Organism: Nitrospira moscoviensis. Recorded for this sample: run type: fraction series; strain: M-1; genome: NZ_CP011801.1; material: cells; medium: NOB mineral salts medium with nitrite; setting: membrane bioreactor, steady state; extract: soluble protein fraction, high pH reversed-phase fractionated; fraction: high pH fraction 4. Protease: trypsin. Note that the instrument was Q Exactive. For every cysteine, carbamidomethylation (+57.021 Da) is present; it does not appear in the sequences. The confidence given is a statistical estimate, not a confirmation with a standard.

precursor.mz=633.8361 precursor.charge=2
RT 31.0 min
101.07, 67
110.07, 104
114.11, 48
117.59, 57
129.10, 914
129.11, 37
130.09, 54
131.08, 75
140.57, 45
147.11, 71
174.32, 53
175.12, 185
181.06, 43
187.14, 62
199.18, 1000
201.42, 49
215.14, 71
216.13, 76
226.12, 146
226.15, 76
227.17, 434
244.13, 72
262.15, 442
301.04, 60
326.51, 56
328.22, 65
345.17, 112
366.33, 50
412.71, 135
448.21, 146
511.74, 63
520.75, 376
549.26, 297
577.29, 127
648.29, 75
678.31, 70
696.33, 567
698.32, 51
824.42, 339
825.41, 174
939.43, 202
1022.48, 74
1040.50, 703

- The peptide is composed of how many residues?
  The peptide is 11 residues long.

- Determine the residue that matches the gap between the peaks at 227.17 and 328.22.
  Observed 101.05, residue mass 101.05, matched to threonine (T).

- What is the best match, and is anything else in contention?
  {"IITDKFTGQ(deam)SR": "confident"}

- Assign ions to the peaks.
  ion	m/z
y1	175.12
int(IT-CO)	187.14
a2	199.18
int(IT)	215.14
int(DK-CO)	216.13
b2	227.17
int(DK)	244.13
y2	262.15
b3	328.22
int(TDK)	345.17
y7 2+	412.71
y4	448.21
y9-H2O 2+	511.74
y9 2+	520.75
y5	549.26
y10 2+	577.29
y6-H2O	678.31
y6	696.33
y7	824.42
y8	939.43
y9-H2O	1022.48
y9	1040.50

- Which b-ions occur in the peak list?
  b2 and b3.

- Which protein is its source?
  Putative RNA-binding protein RbpF (rbpF, A0A0K2GHG7), residues 34 to 44 (not unique: other genes encoding it, 1).